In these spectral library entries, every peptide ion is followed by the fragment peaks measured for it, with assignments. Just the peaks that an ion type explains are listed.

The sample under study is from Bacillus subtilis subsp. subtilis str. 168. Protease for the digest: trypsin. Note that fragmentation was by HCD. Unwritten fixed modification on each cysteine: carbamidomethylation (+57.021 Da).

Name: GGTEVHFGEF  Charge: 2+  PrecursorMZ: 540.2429
1) 102.055	141 (imm(E))
2) 110.071	352 (imm(H))
3) 115.050	51 (b2)
4) 120.080	999 (imm(F))
5) 141.065	54 (int. GT-H2O)
6) 159.075	80 (int. GT)
7) 166.085	480 (y1)
8) 187.070	60 (int. GE)
9) 198.086	80 (b3-H2O)
10) 205.096	63 (int. FG)
11) 216.097	69 (b3)
12) 237.133	133 (int. VH)
13) 257.138	70 (int. HF-CO)
14) 277.116	150 (y2-H2O)
15) 285.132	129 (int. HF)
16) 327.127	93 (b4-H2O)
17) 334.137	85 (y3-H2O)
18) 348.165	72 (int. EVH-H2O)
19) 366.175	121 (int. EVH)
20) 471.195	93 (int. HFGE)
21) 563.251	76 (b6-H2O)
22) 636.273	98 (y5)
23) 735.339	57 (y6)
24) 864.379	51 (y7)
25) 896.386	53 (b9-H2O)
26) 914.389	53 (b9)
Chance of being right: 0.99

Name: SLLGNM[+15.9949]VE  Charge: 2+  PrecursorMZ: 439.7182
1) 102.055	141 (imm(E))
2) 104.053	45 (imm(M))
3) 130.049	162 (y1-H2O)
4) 148.060	313 (y1)
5) 173.128	999 (a2)
6) 201.123	262 (b2)
7) 247.131	53 (y2)
8) 262.084	67 (int. NM[+15.9949])
9) 285.155	146 (int. LGN)
10) 319.106	161 (int. GNM[+15.9949])
11) 432.189	169 (int. LGNM[+15.9949])
12) 467.261	83 (b5-H2O)
13) 468.245	56 (b5-NH3)
14) 485.269	101 (b5)
15) 632.306	51 (b6)
Chance of being right: 0.99